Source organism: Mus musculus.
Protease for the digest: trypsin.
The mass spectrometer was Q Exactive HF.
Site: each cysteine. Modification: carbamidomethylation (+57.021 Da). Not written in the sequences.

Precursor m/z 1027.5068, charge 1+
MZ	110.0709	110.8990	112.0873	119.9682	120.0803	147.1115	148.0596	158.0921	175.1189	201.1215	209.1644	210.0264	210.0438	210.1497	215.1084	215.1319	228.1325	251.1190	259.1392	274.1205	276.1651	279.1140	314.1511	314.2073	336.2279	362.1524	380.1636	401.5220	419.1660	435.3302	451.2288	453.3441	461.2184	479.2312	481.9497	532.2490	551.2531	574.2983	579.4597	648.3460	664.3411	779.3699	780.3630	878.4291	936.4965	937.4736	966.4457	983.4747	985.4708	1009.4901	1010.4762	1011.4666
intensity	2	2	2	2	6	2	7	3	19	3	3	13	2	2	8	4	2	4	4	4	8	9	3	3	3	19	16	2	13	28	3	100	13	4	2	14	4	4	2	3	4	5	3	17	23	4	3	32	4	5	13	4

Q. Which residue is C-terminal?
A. Arginine, i.e. R.

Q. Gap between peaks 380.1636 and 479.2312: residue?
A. With a residue mass of 99.0684, valine (V) matches the gap of 99.0676.

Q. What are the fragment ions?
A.
175.1189 → y(1) +R
276.1651 → y(2) +T
648.3460 → y(5) +VLC
279.1140 → b(2) +FM
380.1636 → b(3) +T
479.2312 → b(4) +V
532.2490 → y(4)-17
461.2184 → b(4)-18
574.2983 → b(5)-18
251.1190 → a(2)
1009.4901 → precursor-18
1010.4762 → precursor-17
314.2073 → TVL internal
112.0873 → immonium R-17
120.0803 → immonium F

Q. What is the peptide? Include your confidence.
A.
- FMTVLCTR, 99%

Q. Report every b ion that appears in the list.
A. b2, b3 and b4.